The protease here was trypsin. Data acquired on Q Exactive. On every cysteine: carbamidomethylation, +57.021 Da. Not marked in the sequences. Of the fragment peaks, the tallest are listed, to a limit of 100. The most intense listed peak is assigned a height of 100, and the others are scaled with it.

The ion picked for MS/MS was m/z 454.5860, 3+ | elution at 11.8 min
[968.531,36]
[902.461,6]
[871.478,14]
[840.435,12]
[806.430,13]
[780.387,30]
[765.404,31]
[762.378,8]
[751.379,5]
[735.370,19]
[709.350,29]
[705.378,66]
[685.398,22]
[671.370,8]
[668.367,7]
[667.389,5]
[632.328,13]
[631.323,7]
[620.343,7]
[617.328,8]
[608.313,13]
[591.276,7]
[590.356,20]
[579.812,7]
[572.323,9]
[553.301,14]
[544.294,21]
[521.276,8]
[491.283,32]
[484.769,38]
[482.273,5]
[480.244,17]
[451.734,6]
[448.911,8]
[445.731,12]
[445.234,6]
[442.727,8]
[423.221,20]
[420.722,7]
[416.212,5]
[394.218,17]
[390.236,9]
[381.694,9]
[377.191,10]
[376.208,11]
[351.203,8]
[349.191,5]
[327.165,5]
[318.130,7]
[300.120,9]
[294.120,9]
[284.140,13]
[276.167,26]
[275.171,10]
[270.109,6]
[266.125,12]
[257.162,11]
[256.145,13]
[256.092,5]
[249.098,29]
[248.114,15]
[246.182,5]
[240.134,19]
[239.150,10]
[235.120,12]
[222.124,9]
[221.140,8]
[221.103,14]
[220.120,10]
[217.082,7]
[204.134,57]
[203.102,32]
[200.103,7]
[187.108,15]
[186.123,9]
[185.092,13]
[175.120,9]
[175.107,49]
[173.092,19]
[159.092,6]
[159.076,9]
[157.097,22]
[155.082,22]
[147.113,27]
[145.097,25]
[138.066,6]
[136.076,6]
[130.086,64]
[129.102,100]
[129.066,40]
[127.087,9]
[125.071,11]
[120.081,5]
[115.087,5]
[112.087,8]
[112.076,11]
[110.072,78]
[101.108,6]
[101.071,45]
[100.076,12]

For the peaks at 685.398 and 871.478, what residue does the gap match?
The gap is 186.080, which matches tryptophan (W), residue mass 186.079.

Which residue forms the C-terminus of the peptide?
Lysine, i.e. K.

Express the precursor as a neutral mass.
The neutral mass is 1360.736 Da, from (m/z − 1.00728) × 3.

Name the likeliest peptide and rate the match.
KQHPWIRPDGK
Assignment confidence: 0.99

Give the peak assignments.
101.071 is Imm-Q, 101.108 is a1, 110.072 is Imm-H, 112.087 is Imm-R-NH3, 129.102 is y1-H2O, 130.086 is y1-NH3, 147.113 is y1, 159.092 is Imm-W, 186.123 is y2-H2O, 187.108 is y2-NH3, 204.134 is y2, 239.150 is b2-H2O, 240.134 is b2-NH3, 257.162 is b2, 270.109 is internal-PDG, 376.208 is b3-H2O, 377.191 is b3-NH3, 394.218 is b3, 416.212 is y4, 448.911 is prec-NH3 3+, 482.273 is internal-IRPD, 484.769 is y8 2+, 544.294 is y9-H2O 2+, 553.301 is y9 2+, 579.812 is b9 2+, 617.328 is y10 2+, 667.389 is y6-H2O, 668.367 is y6-NH3, 685.398 is y6, 765.404 is internal-PWIRPD, 871.478 is y7, 968.531 is y8
Probable co-eluting peptide: TTDVTGSVK, 2+, precursor 454.24. Ions: 203.102 is b2, 246.182 is y2, 318.130 is b3, 390.236 is y4, 491.283 is y5, 705.378 is y7, 806.430 is y8